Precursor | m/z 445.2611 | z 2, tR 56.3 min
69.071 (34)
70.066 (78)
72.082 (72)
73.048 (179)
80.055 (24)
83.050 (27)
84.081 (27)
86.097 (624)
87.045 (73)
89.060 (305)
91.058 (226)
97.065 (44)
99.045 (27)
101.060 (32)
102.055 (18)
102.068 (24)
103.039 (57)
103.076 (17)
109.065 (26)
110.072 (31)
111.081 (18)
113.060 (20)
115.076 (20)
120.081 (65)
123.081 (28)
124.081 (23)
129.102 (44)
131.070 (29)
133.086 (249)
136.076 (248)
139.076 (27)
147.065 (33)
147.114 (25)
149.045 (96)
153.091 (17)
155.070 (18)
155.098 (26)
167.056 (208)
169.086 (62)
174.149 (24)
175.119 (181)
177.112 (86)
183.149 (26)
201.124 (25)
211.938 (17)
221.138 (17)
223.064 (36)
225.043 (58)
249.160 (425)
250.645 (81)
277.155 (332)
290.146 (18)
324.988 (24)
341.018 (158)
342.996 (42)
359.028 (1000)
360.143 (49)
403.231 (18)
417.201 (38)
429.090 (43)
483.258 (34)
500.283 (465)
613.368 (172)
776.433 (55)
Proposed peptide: IYIPLN(deam)R
Certainty: 0.99
Modifications: deamidation on N6 | Calculated monoisotopic mass: 888.5069 Da | Error: +0.8 ppm | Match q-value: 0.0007 | Protein: Nicastrin (Ncstn, A0A8C2QG42) | Location: 40-46
Fragment ions: y1 at 175.119, y2 at 290.146, y3 at 403.231, y4 at 500.283, y4(2+) at 250.645, y5 at 613.368, y6 at 776.433, b2 at 277.155, y4-NH3 at 483.258, a2 at 249.160, immonium P at 70.066, immonium L/I at 86.097, immonium Y at 136.076

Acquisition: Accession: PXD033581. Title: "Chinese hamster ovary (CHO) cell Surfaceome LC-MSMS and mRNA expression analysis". The sample derives from Cricetulus griseus. Conditions of this sample: strain: CHO cells; material: cells; extract: cell surface capture N-glycopeptides (biotin hydrazide, streptavidin, PNGaseF release). The proteins had been digested by trypsin. Measurements were performed with Q Exactive HF-X as the instrument.